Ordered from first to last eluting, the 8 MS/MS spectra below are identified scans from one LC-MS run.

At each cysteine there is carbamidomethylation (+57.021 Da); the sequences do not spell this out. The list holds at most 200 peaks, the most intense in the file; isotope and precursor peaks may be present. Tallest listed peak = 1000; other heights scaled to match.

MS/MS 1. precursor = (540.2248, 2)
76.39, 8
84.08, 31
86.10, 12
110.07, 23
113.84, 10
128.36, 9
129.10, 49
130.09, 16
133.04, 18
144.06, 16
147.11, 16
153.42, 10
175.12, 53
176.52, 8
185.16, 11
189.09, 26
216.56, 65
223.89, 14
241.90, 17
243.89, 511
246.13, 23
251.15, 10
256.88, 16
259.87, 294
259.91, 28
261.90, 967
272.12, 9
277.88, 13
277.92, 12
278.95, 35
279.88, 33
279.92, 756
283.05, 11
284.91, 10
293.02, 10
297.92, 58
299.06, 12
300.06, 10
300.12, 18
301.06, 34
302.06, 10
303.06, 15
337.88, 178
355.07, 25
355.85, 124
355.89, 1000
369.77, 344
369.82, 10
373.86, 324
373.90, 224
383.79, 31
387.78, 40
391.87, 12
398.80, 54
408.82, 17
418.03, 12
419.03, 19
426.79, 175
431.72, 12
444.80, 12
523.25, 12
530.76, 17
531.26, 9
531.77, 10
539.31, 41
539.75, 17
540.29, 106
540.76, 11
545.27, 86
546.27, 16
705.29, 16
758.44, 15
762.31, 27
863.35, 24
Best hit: DTTGCPSGER
Estimated probability: 0.90
Monoisotopic mass: 1078.4349 Da; Explained intensity: 5%; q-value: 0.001; Measured neutral mass: 1078.435 Da
Identified fragments:
175.12 y1
545.27 y5
705.29 y6
762.31 y7
863.35 y8
300.12 b3-H2O
189.09 a2
133.04 C(cam) immonium
546.27 y5 13C

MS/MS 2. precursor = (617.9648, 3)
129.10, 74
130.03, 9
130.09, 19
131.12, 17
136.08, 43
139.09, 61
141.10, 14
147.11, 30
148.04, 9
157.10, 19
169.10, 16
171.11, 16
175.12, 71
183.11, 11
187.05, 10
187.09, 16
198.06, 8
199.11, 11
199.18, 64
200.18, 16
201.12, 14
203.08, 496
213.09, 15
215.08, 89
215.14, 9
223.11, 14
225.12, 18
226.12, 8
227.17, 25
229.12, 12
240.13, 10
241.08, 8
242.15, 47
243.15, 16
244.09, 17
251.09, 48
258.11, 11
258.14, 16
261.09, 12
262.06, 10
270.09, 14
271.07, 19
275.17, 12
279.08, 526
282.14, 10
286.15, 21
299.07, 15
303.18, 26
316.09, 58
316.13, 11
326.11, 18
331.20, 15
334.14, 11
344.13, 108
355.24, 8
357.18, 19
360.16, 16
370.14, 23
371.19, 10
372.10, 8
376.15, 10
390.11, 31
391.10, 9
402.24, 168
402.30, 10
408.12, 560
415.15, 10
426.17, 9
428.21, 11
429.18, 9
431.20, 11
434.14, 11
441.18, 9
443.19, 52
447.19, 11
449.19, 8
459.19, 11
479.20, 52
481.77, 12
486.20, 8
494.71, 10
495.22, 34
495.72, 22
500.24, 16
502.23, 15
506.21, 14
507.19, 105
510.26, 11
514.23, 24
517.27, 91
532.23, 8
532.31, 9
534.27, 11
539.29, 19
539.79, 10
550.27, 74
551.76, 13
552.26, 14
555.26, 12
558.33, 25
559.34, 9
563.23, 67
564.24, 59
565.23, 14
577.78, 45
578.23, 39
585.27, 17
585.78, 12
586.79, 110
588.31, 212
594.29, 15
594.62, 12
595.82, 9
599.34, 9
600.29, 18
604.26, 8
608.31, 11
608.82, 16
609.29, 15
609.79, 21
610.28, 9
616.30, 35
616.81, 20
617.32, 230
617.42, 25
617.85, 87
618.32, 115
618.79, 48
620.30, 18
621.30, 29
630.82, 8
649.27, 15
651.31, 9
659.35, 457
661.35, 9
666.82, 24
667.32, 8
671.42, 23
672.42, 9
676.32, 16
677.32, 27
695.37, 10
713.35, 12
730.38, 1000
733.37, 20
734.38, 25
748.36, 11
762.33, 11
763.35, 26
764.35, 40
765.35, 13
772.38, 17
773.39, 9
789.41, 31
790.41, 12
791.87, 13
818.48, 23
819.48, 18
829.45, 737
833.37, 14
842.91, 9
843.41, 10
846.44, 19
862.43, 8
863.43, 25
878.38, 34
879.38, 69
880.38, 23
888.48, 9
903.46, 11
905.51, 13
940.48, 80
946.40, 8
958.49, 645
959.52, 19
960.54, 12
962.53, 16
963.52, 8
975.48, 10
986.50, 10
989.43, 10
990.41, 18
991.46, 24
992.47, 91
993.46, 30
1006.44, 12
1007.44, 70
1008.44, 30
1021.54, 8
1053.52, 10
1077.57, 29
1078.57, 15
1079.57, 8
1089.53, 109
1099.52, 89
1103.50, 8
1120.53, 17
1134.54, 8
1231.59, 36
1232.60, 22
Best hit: APTSYTPDMVQEEQKK
Estimated probability: 0.90
Monoisotopic mass: 1850.8720 Da; Explained intensity: 6%; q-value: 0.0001; Measured neutral mass: 1850.873 Da
Identified fragments:
147.11 y1
532.31 y4
661.35 y5
789.41 y6
888.48 y7
510.26 y8(2+)
1134.54 y9
1231.59 y10
616.30 y10(2+)
666.82 y11(2+)
748.36 y12(2+)
791.87 y13(2+)
169.10 b2
357.18 b4
833.37 b8
129.10 y1-H2O
130.09 y1-NH3
258.14 y4-NH3(2+)
772.38 y6-NH3
502.23 b5-H2O
946.40 b9-H2O
141.10 a2
242.15 a3
136.08 Y immonium
243.15 a3 13C
616.81 y10(2+) 13C
667.32 y11(2+) 13C
773.39 y6-NH3 13C
790.41 y6 13C
1232.60 y10 13C
Looks chimeric with: M[+15.9949]MEVAAADVQR, 2+, precursor 618.79. Ions: y1 175.12, b2 279.08, y2 303.18, y3 402.24, b3 408.12, b4 507.19, y4 517.27, b5 578.23, y5 588.31, b6 649.27, y6 659.35, y7 730.38, y8 829.45, y9 958.49, y10 1089.53

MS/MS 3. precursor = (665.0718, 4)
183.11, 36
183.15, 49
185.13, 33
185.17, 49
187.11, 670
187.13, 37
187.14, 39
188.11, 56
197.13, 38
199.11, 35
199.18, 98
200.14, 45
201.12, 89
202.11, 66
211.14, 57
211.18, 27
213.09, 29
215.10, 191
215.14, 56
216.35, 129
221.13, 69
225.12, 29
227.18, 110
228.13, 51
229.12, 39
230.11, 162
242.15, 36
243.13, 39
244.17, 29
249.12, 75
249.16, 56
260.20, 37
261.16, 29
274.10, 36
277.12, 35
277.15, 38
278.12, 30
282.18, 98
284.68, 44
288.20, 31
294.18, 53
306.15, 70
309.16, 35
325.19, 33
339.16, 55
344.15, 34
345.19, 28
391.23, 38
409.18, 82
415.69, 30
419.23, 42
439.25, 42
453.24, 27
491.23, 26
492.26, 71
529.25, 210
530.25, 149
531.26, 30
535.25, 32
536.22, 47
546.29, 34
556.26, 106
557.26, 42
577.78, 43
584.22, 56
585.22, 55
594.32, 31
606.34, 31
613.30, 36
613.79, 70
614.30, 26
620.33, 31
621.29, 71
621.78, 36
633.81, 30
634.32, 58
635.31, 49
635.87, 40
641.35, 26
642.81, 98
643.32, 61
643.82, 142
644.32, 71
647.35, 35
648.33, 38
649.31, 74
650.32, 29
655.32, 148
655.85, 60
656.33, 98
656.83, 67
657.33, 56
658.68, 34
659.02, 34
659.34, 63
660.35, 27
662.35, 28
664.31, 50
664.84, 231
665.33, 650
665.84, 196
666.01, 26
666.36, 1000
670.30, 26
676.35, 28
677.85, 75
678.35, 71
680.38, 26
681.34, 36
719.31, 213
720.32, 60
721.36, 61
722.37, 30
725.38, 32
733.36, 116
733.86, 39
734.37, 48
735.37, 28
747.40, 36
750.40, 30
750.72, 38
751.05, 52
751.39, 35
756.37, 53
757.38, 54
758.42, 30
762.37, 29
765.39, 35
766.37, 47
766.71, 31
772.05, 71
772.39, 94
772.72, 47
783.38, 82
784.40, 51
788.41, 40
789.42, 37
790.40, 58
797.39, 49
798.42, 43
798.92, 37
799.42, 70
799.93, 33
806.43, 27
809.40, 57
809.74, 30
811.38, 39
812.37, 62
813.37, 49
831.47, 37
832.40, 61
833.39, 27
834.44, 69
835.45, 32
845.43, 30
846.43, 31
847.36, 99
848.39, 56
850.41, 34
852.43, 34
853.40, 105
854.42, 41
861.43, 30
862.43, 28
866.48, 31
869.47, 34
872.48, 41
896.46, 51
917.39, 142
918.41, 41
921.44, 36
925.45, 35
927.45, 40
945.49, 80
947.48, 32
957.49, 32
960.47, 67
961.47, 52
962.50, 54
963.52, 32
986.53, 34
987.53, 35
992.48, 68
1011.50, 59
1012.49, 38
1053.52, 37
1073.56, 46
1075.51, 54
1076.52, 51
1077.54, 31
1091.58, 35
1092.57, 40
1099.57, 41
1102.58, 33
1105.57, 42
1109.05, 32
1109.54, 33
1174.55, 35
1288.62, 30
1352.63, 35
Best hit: DVEPPEHFILKNYDIQYFSM[+15.9949]R
Estimated probability: 0.99
Monoisotopic mass: 2656.2632 Da; Explained intensity: 22%; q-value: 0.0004; Measured neutral mass: 2656.258 Da
Identified fragments:
409.18 y3
556.26 y4
719.31 y5
847.36 y6
960.47 y7
1075.51 y8
797.39 y12(2+)
927.45 y14(2+)
1109.05 y17(2+)
772.05 y18(3+)
215.10 b2
344.15 b3
345.19 y3-CH4SO
492.26 y4-CH4SO
655.32 y5-CH4SO
896.46 y7-CH4SO
529.25 y8-H2O(2+)
1174.55 y9-CH4SO
765.39 y12-CH4SO(2+)
845.43 y13-NH3(2+)
783.38 b13-NH3(2+)
187.11 a2
188.11 a2 13C
656.33 y5-CH4SO 13C
657.33 y5-CH4SO 13C2
720.32 y5 13C
772.39 y18(3+) 13C
772.72 y18(3+) 13C2
961.47 y7 13C
1109.54 y17(2+) 13C

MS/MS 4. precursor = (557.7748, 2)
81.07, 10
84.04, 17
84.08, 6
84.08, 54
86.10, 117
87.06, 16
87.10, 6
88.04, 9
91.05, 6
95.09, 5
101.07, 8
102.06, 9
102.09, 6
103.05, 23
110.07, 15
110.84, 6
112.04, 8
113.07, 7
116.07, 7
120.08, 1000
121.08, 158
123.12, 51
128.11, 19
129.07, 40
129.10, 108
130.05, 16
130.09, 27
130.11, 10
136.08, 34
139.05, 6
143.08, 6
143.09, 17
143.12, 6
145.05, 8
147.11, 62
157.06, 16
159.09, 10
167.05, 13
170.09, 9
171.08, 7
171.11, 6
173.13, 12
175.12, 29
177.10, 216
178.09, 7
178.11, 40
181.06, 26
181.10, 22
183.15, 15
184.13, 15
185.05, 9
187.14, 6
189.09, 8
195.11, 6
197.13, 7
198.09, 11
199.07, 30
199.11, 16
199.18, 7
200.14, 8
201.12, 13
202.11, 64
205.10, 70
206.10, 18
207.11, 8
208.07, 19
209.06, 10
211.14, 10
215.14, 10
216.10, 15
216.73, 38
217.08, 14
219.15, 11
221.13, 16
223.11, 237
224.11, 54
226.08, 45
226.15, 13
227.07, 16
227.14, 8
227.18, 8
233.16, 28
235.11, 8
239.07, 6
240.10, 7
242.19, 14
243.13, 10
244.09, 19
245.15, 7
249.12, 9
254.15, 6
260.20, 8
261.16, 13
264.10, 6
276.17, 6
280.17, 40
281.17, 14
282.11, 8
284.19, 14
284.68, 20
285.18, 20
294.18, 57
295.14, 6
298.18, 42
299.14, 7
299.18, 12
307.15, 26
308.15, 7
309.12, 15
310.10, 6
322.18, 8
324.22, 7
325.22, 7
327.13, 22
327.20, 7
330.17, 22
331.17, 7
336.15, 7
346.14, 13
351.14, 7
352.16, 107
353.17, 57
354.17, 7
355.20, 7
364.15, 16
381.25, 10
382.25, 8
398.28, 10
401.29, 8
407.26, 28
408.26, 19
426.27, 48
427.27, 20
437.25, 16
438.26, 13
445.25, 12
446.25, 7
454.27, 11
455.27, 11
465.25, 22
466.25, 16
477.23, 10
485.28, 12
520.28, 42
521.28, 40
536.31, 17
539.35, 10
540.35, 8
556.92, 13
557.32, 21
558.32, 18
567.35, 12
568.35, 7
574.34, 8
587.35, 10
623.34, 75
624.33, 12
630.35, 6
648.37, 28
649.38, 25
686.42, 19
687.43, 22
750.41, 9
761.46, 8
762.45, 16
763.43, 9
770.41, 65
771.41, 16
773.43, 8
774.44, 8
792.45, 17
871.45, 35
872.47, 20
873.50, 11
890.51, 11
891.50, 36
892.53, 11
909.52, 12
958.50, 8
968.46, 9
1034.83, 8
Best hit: [+42.0106]-NSTFSELFK
Estimated probability: 0.99
Monoisotopic mass: 1113.5342 Da; Explained intensity: 47%; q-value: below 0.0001; Measured neutral mass: 1113.535 Da
Identified fragments:
147.11 y1
294.18 y2
407.26 y3
536.31 y4
623.34 y5
770.41 y6
871.45 y7
958.50 y8
157.06 b1
244.09 b2
129.10 y1-H2O
130.09 y1-NH3
276.17 y2-H2O
226.08 b2-H2O
227.07 b2-NH3
327.13 b3-H2O
129.07 a1
216.10 a2
171.08 internal ST-H2O
189.09 internal ST
199.07 internal SE-H2O
207.11 internal FS-CO
215.14 internal EL-CO
217.08 internal SE
221.13 internal TF-CO
233.16 internal LF-CO
235.11 internal FS
243.13 internal EL
249.12 internal TF
261.16 internal LF
330.17 internal SEL
336.15 internal STF
346.14 internal FSE-H2O
364.15 internal FSE
477.23 internal FSEL
84.04 E-H2O immonium
84.08 K-NH3 immonium
86.10 L/I immonium
87.06 N immonium
102.06 E immonium
120.08 F immonium
87.10 L/I immonium 13C
121.08 F immonium 13C
130.11 y1-H2O 13C
771.41 y6 13C

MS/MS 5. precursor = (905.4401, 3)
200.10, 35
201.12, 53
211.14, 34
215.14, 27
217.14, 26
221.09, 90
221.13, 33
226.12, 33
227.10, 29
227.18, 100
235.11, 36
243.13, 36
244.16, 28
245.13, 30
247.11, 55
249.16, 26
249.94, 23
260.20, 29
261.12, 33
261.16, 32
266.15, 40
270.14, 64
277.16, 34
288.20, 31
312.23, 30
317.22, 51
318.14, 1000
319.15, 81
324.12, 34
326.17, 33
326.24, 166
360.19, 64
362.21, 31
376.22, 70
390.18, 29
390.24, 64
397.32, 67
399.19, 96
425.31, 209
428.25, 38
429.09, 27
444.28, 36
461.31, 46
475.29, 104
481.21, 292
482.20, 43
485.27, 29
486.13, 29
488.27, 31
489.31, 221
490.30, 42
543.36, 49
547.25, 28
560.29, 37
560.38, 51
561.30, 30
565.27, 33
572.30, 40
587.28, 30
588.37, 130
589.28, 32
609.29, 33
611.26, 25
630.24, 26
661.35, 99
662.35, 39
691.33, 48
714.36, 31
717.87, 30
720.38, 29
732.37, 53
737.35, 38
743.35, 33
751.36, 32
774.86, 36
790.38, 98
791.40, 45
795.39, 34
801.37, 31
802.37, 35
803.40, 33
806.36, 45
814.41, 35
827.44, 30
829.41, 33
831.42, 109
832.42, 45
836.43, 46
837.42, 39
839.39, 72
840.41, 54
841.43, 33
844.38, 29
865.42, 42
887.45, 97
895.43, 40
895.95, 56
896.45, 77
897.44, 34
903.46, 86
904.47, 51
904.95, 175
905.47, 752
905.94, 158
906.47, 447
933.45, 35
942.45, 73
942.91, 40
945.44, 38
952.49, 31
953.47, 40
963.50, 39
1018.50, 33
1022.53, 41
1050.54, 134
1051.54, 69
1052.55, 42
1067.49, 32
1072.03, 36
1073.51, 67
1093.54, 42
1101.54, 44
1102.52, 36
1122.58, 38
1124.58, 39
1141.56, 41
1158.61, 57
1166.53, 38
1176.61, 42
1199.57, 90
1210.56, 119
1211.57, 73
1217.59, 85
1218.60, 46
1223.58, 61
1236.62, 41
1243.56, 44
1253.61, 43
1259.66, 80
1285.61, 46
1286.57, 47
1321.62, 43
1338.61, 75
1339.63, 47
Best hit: LYQQAQVPSVDFQCFLETNEGLK
Estimated probability: 0.90
Monoisotopic mass: 2713.3058 Da; Explained intensity: 16%; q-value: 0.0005; Measured neutral mass: 2713.298 Da
Identified fragments:
260.20 y2
317.22 y3
560.29 y5
661.35 y6
790.38 y7
903.46 y8
1050.54 y9
1210.56 y10
1338.61 y11
743.35 y12(2+)
942.45 y16(2+)
277.16 b2
732.37 b6
831.42 b7
428.25 y4-H2O
1321.62 y11-NH3
933.45 y16-H2O(2+)
587.28 b5-NH3
714.36 b6-H2O
814.41 b7-NH3
249.16 a2
662.35 y6 13C
904.47 y8 13C
1051.54 y9 13C
1052.55 y9 13C2
1211.57 y10 13C

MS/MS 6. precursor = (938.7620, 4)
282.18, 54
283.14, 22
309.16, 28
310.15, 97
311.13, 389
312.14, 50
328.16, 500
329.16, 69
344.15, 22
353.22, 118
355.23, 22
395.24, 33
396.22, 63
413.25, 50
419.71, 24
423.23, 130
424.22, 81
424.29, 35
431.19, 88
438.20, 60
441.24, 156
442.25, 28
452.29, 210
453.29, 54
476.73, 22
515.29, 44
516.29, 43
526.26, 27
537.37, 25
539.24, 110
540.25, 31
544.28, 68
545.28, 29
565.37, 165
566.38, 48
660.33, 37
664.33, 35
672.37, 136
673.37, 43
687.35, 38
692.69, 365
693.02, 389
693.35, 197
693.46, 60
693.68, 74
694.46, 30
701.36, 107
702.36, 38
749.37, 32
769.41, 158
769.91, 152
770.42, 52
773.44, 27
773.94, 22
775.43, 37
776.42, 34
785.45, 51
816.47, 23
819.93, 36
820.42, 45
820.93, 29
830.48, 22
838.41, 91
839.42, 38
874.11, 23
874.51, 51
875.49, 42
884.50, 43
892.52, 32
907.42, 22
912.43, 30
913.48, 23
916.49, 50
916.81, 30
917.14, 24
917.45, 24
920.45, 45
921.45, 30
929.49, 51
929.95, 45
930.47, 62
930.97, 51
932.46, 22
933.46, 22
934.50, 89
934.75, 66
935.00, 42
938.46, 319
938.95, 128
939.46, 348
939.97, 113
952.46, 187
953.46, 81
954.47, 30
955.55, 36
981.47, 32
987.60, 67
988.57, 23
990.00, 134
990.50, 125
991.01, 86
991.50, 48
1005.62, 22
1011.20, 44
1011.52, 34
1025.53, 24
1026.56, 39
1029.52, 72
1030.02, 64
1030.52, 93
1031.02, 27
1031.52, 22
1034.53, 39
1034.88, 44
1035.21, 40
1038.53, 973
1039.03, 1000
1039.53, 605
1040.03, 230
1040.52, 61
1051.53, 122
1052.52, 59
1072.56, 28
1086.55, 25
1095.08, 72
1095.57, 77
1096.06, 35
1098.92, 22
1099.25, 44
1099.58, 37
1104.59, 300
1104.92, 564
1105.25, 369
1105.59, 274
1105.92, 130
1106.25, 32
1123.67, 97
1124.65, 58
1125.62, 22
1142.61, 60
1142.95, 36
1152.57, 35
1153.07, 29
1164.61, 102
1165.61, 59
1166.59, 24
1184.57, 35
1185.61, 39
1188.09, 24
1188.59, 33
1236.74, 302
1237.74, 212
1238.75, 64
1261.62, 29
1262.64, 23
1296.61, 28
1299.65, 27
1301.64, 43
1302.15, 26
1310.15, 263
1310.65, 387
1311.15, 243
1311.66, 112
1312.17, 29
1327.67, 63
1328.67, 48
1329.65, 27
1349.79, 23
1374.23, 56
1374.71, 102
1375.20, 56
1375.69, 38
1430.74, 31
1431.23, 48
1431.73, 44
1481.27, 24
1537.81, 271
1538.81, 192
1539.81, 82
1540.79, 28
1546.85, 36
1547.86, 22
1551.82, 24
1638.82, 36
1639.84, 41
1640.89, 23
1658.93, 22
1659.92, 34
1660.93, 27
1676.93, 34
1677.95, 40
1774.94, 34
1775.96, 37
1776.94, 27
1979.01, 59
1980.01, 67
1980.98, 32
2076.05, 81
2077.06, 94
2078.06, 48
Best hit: QAQIPLAAVIKPFADIPPNETPLYLVNHGESGPVR
Estimated probability: 0.99
Monoisotopic mass: 3751.0097 Da; Explained intensity: 74%; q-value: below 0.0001; Measured neutral mass: 3751.019 Da
Identified fragments:
515.29 y5
701.36 y7
838.41 y8
419.71 y8(2+)
952.46 y9
476.73 y9(2+)
1051.53 y10
526.26 y10(2+)
1164.61 y11
1327.67 y12
664.33 y12(2+)
1537.81 y14
769.41 y14(2+)
819.93 y15(2+)
1979.01 y18
990.00 y18(2+)
660.33 y18(3+)
2076.05 y19
1038.53 y19(2+)
692.69 y19(3+)
1095.08 y20(2+)
1152.57 y21(2+)
1188.09 y22(2+)
1261.62 y23(2+)
1310.15 y24(2+)
1374.23 y25(2+)
916.49 y25(3+)
1430.74 y26(2+)
1104.59 y31(3+)
1776.94 y33(2+)
328.16 b3
441.24 b4
892.52 b9
1005.62 b10
932.46 y17-H2O(2+)
981.47 y18-NH3(2+)
1029.52 y19-H2O(2+)
1086.55 y20-NH3(2+)
1301.64 y24-NH3(2+)
310.15 b3-H2O
311.13 b3-NH3
423.23 b4-H2O
424.22 b4-NH3
775.43 b8-H2O
776.42 b8-NH3
874.51 b9-H2O
875.49 b9-NH3
987.60 b10-H2O
988.57 b10-NH3
1546.85 b15-NH3
773.44 b15-H2O(2+)
1658.93 b16-H2O
1659.92 b16-NH3
830.48 b16-NH3(2+)
413.25 a4
934.50 precursor-NH3(4+)
282.18 internal PLA
309.16 internal PPN
353.22 internal PLAA
355.23 internal LAAV
431.19 internal PFAD
438.20 internal PPNE
452.29 internal QIPL
539.24 internal PPNET
544.28 internal PFADI
565.37 internal PLAAVI
312.14 b3-NH3 13C
329.16 b3 13C
442.25 b4 13C
453.29 internal QIPL 13C
540.25 internal PPNET 13C
545.28 internal PFADI 13C
566.38 internal PLAAVI 13C
693.02 y19(3+) 13C
693.35 y19(3+) 13C2
693.68 y19(3+) 13C3
702.36 y7 13C
769.91 y14(2+) 13C
770.42 y14(2+) 13C2
773.94 b15-H2O(2+) 13C
820.42 y15(2+) 13C
820.93 y15(2+) 13C2
839.42 y8 13C
934.75 precursor-NH3(4+) 13C
935.00 precursor-NH3(4+) 13C2
953.46 y9 13C
990.50 y18(2+) 13C
991.01 y18(2+) 13C2
1030.02 y19-H2O(2+) 13C
1030.52 y19-H2O(2+) 13C2
1031.02 y19-H2O(2+) 13C3
1039.03 y19(2+) 13C
1039.53 y19(2+) 13C2
1040.03 y19(2+) 13C3
1052.52 y10 13C
1104.92 y31(3+) 13C
1105.25 y31(3+) 13C2
1105.59 y31(3+) 13C3
1153.07 y21(2+) 13C
1165.61 y11 13C
1188.59 y22(2+) 13C
1310.65 y24(2+) 13C
1311.15 y24(2+) 13C2
1311.66 y24(2+) 13C3
1328.67 y12 13C
1431.23 y26(2+) 13C
1431.73 y26(2+) 13C2
1538.81 y14 13C
1539.81 y14 13C2
1547.86 b15-NH3 13C
1980.01 y18 13C
2077.06 y19 13C
2078.06 y19 13C2

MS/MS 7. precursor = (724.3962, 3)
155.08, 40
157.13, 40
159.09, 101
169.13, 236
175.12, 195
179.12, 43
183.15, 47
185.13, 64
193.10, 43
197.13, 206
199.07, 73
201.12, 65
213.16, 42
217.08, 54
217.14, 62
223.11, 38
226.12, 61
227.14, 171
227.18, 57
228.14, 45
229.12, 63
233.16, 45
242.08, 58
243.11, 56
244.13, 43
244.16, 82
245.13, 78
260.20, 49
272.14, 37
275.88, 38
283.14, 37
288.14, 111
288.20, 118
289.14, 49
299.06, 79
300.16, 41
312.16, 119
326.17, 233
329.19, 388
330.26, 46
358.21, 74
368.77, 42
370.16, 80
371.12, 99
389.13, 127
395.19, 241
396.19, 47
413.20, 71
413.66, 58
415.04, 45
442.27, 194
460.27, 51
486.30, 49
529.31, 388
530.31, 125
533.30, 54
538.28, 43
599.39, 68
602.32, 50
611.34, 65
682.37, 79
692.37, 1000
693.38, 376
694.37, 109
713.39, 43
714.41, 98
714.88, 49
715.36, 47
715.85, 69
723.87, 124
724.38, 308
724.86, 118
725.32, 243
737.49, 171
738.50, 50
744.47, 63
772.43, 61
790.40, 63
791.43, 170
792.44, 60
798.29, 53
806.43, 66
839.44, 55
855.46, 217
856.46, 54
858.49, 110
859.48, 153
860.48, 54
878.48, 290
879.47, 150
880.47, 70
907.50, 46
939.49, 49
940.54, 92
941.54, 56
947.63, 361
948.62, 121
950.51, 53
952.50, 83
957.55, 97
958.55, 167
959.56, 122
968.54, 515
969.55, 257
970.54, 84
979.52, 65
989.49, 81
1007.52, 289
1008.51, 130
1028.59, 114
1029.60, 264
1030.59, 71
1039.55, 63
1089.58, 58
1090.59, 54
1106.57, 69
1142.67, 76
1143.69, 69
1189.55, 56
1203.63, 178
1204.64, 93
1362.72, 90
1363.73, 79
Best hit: FPNLSRPRPVSQRMSRSR
Estimated probability: 0.90
Monoisotopic mass: 2170.1654 Da; Explained intensity: 15%; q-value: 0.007; Measured neutral mass: 2170.167 Da
Identified fragments:
175.12 y1
1007.52 y8
1106.57 y9
1203.63 y10
602.32 y10(2+)
245.13 b2
968.54 b8
533.30 b9(2+)
989.49 y8-H2O
1362.72 b12-NH3
217.14 a2
969.55 b8 13C
1204.64 y10 13C
1363.73 b12-NH3 13C

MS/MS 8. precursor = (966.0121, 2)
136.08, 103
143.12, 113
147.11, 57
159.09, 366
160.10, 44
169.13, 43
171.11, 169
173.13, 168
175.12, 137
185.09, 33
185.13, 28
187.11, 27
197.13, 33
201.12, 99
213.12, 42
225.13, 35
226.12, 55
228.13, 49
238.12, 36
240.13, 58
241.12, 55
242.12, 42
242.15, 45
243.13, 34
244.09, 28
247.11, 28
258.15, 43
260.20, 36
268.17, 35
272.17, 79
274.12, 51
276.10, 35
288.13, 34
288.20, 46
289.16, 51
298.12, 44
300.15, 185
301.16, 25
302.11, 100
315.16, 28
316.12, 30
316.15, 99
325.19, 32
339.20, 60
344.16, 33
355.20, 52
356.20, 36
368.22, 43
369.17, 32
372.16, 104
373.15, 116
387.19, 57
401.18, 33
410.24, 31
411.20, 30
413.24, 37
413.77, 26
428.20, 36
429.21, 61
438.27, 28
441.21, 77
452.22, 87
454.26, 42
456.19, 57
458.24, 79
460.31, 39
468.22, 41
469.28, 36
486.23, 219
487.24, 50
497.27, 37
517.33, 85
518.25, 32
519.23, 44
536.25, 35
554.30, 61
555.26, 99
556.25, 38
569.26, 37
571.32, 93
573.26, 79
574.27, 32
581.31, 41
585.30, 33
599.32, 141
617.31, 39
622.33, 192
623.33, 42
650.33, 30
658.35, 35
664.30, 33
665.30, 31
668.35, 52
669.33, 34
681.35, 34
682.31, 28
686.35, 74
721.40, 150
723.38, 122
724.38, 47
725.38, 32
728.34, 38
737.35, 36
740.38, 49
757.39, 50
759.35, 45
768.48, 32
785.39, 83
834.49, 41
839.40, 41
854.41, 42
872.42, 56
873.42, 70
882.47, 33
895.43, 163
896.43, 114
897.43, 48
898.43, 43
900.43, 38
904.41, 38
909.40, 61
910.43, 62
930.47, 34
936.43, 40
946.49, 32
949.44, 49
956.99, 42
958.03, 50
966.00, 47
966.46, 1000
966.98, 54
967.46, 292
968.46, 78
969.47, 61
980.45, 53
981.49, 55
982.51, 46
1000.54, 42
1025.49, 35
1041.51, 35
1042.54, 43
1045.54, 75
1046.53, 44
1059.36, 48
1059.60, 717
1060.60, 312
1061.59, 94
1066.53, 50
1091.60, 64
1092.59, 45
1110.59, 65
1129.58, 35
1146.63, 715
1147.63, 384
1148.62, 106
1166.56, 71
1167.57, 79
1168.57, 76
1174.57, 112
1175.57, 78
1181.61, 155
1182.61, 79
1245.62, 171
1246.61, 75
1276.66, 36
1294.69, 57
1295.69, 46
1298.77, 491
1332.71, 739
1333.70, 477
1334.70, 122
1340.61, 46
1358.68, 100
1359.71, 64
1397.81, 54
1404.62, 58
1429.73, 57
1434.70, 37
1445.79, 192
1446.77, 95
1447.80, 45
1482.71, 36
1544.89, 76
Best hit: GLEWLWSPQIVGLYNR
Estimated probability: 0.99
Monoisotopic mass: 1930.0101 Da; Explained intensity: 42%; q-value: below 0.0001; Measured neutral mass: 1930.010 Da
Identified fragments:
175.12 y1
289.16 y2
452.22 y3
622.33 y5
721.40 y6
834.49 y7
1059.60 y9
1146.63 y10
1332.71 y11
1445.79 y12
171.11 b2
300.15 b3
486.23 b4
599.32 b5
785.39 b6
872.42 b7
969.47 b8
1129.58 y10-NH3
658.35 y11-NH3(2+)
468.22 b4-H2O
581.31 b5-H2O
854.41 b7-H2O
143.12 a2
458.24 a4
571.32 a5
956.99 precursor-H2O(2+)
185.09 internal SP
226.12 internal PQ
242.15 internal QI
243.13 internal LE
274.12 internal WS
339.20 internal PQI
438.27 internal PQIV
136.08 Y immonium
159.09 W immonium
160.10 W immonium 13C
301.16 b3 13C
487.24 b4 13C
623.33 y5 13C
1060.60 y9 13C
1061.59 y9 13C2
1147.63 y10 13C
1333.70 y11 13C
1334.70 y11 13C2

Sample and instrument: Origin (species): Mus musculus. Conditions of this sample: strain: C57BL/6; material: jejunum enterocytes. Digestion: trypsin. The data were collected using HCD fragmentation.